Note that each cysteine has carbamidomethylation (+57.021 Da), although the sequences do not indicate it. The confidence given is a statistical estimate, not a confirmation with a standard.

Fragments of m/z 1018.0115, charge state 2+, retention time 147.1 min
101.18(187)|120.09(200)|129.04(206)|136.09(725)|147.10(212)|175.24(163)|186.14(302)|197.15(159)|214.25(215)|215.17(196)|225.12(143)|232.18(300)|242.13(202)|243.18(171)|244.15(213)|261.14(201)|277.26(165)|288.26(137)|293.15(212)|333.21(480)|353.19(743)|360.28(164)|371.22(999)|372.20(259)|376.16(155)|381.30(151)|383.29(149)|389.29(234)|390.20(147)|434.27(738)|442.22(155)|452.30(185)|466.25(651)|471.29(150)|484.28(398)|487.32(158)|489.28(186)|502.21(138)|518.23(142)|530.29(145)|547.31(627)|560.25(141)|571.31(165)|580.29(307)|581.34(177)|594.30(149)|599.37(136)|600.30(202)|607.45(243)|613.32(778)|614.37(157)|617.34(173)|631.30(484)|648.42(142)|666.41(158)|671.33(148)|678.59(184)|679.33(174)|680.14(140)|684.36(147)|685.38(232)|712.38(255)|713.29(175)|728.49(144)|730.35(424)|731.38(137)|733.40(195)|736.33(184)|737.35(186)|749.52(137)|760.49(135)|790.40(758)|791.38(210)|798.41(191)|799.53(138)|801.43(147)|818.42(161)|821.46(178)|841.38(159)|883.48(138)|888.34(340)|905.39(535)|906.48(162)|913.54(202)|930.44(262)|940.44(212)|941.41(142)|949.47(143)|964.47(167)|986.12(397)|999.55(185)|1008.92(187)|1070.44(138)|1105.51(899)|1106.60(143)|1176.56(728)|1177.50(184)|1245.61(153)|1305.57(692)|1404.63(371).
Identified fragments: 175.24 [y1+ +R]; 232.18 [y2+ +G]; 333.21 [y3+ +T]; 434.27 [y4+ +T]; 547.31 [y5+ +L]; 733.40 [y6+ +W]; 790.40 [y7+ +G]; 905.39 [y8+ +D]; 1105.51 [y10+ +SL]; 1176.56 [y11+ +A]; 1305.57 [y12+ +E]; 1404.63 [y13+ +V]; 371.22 [b3+ +ELQ]; 484.28 [b4+ +L]; 631.30 [b5+ +M(ox)]; 730.35 [b6+ +V]; 930.44 [b8+ +EA]; 1245.61 [b11+ +SLD]; 530.29 [y5-NH3+]; 225.12 [b2-H2O+]; 353.19 [b3-H2O+]; 466.25 [b4-H2O+]; 613.32 [b5-H2O+]; 712.38 [b6-H2O+]; 841.38 [b7-H2O+]; 999.55 [b9-H2O+]; 1008.92 [prec-H2O++]; 372.20 [b3+ M+1]; 614.37 [b5-H2O+ M+1]; 731.38 [b6+ M+1]; 791.38 [y7+ M+1]; 906.48 [y8+ M+1]; 1106.60 [y10+ M+1]; 1177.50 [y11+ M+1]
Candidate peptides:
  ELQLM(ox)VEASLDGWLTTGR - almost certain, 99%
Chemical formula: C88H143N23O30S; Matched intensity: 52%; Bond coverage: 14 of 17; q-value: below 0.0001; Order not fixed by the main ion series: E1-Q3, S9-L10

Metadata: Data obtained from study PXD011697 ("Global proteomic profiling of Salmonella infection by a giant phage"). The sample: organism: Salmonella enterica serovar Typhimurium; material: cells; medium: M9CA medium with glucose. Proteins were digested with trypsin. Tandem mass spectra were obtained on Orbitrap Fusion Lumos. Expect fragment mass errors of up to 0.5 m/z.